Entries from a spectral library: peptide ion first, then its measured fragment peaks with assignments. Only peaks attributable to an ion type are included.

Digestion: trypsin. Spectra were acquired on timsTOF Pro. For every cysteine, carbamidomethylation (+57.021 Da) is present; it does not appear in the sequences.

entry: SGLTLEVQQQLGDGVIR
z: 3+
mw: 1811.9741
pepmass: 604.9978
342.200:0.05 int LEV
356.216:0.06 y7-H2O^2
359.190:0.06 b4
444.288:0.19 y4
493.266:0.14 y9^2
559.319:0.26 y5
583.304:0.08 b6-H2O
616.334:0.83 y6
729.421:1.00 y7
857.484:0.33 y8
939.474:0.04 b9-NH3
956.486:0.16 b9
985.539:0.46 y9
1095.586:0.15 y10-H2O
1096.569:0.05 y10-NH3
1113.599:0.25 y10
1237.662:0.15 b12-NH3
How sure: 99%

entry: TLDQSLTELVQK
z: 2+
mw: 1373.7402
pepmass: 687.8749
330.164:0.20 b3
342.200:0.15 int ELV
441.201:0.10 b4-NH3
514.794:0.11 y9-NH3^2
545.255:0.13 b5
616.361:0.24 y5
717.413:0.64 y6
830.490:0.74 y7
870.420:0.22 b8-H2O
888.433:0.15 b8
917.516:1.00 y8
1028.558:0.43 y9-NH3
1045.580:0.23 y9
1160.617:0.19 y10
How sure: 99%

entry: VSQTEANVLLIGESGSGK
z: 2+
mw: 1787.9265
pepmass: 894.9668
302.135:0.06 int TEA
399.183:0.06 b4-NH3
416.212:0.42 b4
435.216:0.13 y5
545.259:0.30 b5
564.254:0.22 y6
598.284:0.07 b6-H2O
616.293:0.13 b6
621.272:0.98 y7
712.316:0.10 b7-H2O
713.318:0.26 b7-NH3
730.323:0.24 b7
734.362:0.52 y8
792.901:0.13 y16-H2O^2
811.387:0.25 b8-H2O
829.400:0.60 b8
845.448:0.10 y17^2
847.451:0.75 y9
885.970:0.06 parent-H2O^2
886.459:0.49 parent-NH3^2
925.458:0.26 b9-NH3
942.469:0.25 b9
960.527:1.00 y10
1038.552:0.23 b10-NH3
1055.570:0.61 b10
1059.586:0.74 y11
1150.636:0.14 b11-H2O
1168.641:0.32 b11
1173.650:0.56 y12
1244.666:0.32 y13
1355.701:0.16 y14-H2O
1373.717:0.26 y14
1474.759:0.16 y15
1602.831:0.55 y16
How sure: 99%

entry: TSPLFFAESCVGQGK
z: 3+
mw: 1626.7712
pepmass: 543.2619
268.124:0.09 b3-H2O
316.142:0.10 y6-NH3^2
332.188:0.10 y3
348.149:0.07 int FAE
358.209:0.31 int PLF
368.171:0.16 y7^2
381.212:0.12 b4-H2O
389.209:0.15 y4
432.700:0.20 y8^2
445.180:0.14 int CVGQ
471.246:0.19 y5-NH3
488.279:0.27 y5
528.278:0.36 b5-H2O
546.282:0.14 b5
648.304:0.43 y6
675.347:0.13 b6-H2O
693.357:0.52 b6
717.323:0.17 y7-H2O
720.352:0.49 y13^2
735.342:1.00 y7
764.384:0.25 b7
846.369:0.59 y8-H2O
864.366:0.27 y8
1229.563:0.06 y11
How sure: 99%